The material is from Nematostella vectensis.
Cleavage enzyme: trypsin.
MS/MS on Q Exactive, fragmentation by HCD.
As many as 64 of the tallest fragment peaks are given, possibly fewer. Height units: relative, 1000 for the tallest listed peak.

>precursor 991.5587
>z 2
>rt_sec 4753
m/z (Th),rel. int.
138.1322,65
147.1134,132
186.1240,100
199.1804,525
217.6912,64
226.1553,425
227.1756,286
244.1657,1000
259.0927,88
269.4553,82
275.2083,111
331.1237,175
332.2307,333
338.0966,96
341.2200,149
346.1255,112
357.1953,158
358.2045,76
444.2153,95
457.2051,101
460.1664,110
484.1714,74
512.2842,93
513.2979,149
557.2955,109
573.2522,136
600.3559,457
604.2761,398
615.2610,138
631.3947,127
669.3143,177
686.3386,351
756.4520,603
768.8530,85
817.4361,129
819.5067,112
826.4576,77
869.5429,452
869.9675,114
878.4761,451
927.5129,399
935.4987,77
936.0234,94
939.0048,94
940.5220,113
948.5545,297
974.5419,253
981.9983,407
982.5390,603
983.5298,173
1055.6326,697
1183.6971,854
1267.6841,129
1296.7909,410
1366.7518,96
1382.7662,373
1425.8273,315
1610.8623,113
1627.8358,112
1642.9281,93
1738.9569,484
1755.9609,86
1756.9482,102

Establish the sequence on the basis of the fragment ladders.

Precursor record: m/z 991.5587 | charge 2+ | neutral mass 1981.103 Da.

Take water plus a proton (19.018) as the start and read the y series from the C-terminus:
y1 147.1134: +128.0956 = K
y2 244.1657: +97.0523 = P
y ion 600.3559: +356.1902 = an unassigned stretch
y ion 756.4520: +156.0961 = R
y ion 869.5429: +113.0909 = L/I
y ion 1055.6326: +186.0897 = a gap that could be W, or S + V
y ion 1183.6971: +128.0645 = Q
y ion 1296.7909: +113.0938 = L/I
y ion 1425.8273: +129.0364 = E
y ion 1755.9609: +330.1336 = an unassigned stretch
From the last y ion up to MH+: 226.15 = a gap consistent with L/I + L/I

From the N-terminus, the b series, with one proton (1.007) as its origin:
b2 227.1756: +226.1683 = a gap consistent with L/I + L/I
b3 341.2200: +114.0444 = N
b5 557.2955: +216.0755 = a gap that could be D + T, or E + S
b6 686.3386: +129.0431 = E
b ion 1382.7662: +696.4276 = an unassigned stretch
b ion 1610.8623: +228.0961 = a gap that could be D + L/I, or E + V, or M + P, or N + N
b ion 1738.9569: +128.0946 = K
Going from the last b ion to the whole peptide (MH+ minus water): 225.14 = a gap that could be K + P

Putting the steps together: {226.1683}N{216.0755}ELQ{186.0897}LR{228.0961}KPK. This is not a full sequence. L is written for L/I.

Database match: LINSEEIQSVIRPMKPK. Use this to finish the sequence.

LI weighs 226.168, for the gap of 226.1683.
SE weighs 216.075, for the gap of 216.0755.
SV weighs 186.100, for the gap of 186.0897.
PM weighs 228.093, for the gap of 228.0961.
Total: 1981.103 Da calculated, 1981.103 Da from the precursor.

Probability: 0.99
What each peak is: y2 = 244.1657; y10 = 1183.6971; y9 = 1055.6326; y6 = 756.4520; a2 = 199.1804; b15 = 1738.9569; y5 = 600.3559; y7 = 869.5429; y15(2+) = 878.4761; y2-H2O = 226.1553; y11 = 1296.7909; b12 = 1382.7662; b6 = 686.3386; y12 = 1425.8273; b2 = 227.1756; b6-NH3 = 669.3143; int(NSE) = 331.1237; int(PMK) = 357.1953; b3 = 341.2200; int(RPMK) = 513.2979; y1 = 147.1134; b14 = 1610.8623; int(SEE) = 346.1255; int(NSEE) = 460.1664; b5 = 557.2955; int(EE) = 259.0927; y15 = 1755.9609